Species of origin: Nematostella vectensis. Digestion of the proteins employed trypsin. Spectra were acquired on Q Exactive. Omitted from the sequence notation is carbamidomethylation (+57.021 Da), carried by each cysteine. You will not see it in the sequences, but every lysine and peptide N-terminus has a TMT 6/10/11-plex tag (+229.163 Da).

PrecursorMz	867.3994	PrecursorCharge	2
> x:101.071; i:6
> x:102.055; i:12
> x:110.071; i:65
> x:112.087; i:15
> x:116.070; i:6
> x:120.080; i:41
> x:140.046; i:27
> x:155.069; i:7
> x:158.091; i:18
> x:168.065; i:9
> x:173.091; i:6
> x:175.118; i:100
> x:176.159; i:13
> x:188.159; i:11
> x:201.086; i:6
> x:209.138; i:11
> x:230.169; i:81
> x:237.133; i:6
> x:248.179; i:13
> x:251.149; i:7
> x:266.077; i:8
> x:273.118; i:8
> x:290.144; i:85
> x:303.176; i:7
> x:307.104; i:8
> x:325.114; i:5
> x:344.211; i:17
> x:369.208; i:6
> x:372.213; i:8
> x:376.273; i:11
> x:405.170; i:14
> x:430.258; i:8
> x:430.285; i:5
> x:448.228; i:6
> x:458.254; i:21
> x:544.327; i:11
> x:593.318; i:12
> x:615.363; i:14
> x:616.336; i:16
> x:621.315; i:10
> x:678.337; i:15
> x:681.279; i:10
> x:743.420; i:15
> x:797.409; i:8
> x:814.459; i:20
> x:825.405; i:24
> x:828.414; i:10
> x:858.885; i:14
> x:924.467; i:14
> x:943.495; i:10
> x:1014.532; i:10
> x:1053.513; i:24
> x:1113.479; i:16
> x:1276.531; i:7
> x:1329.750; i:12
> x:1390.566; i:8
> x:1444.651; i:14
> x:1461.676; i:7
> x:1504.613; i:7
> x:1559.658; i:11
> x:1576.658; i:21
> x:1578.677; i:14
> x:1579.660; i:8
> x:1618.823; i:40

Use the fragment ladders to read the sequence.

The precursor m/z of 867.3994 at charge 2+ translates to a neutral mass of 1732.784 Da.

Reading the y ions from the C-terminus, with water plus a proton (19.018) as the start:
y1 175.118: +156.100 = R
y2 290.144: +115.026 = D
y3 405.170: +115.026 = D
y5 681.279: +276.109 = tentatively E + F, order unknown
y? 1113.479: +432.200 = residues left unassigned
y? 1276.531: +163.052 = Y
MH+ minus the last y ion: 457.26 = tentatively D + L/I, or E + V, or M + P, or N + N, after taking off the terminal +229.16, order unknown

b ladder, starting at 1.007 for a proton, read from the N-terminus:
b1 344.211: +343.204 = N with the terminal +229.16
b2 458.254: +114.043 = N
b3 621.315: +163.061 = Y
b4 678.337: +57.022 = G
b5 825.405: +147.068 = F
b6 924.467: +99.062 = V
b7 1053.513: +129.046 = E
b? 1444.651: +391.138 = residues left unassigned
Spacing between the final b ion and MH+ minus water: 271.13 = tentatively D + R, order unknown

Sequence with mass gaps: NNYGFVE[276.109]DDR.

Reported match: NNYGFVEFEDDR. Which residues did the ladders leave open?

FE weighs 276.111, for the gap of 276.109.
Total: 1732.790 Da calculated, 1732.784 Da from the precursor.

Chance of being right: 99%
Identified fragments:
102.055: imm(E)
112.087: imm(R-NH3)
120.080: imm(F)
158.091: y1-NH3+
175.118: y1+
230.169: whole tag
273.118: y2-NH3+
290.144: y2+
344.211: b1+
405.170: y3+
430.258: a2+
458.254: b2+
593.318: a3+
621.315: b3+
678.337: b4+
681.279: y5+
797.409: a5+
825.405: b5+
858.885: parent-NH3++
924.467: b6+
1053.513: b7+
1113.479: y9+
1276.531: y10+
1444.651: b10+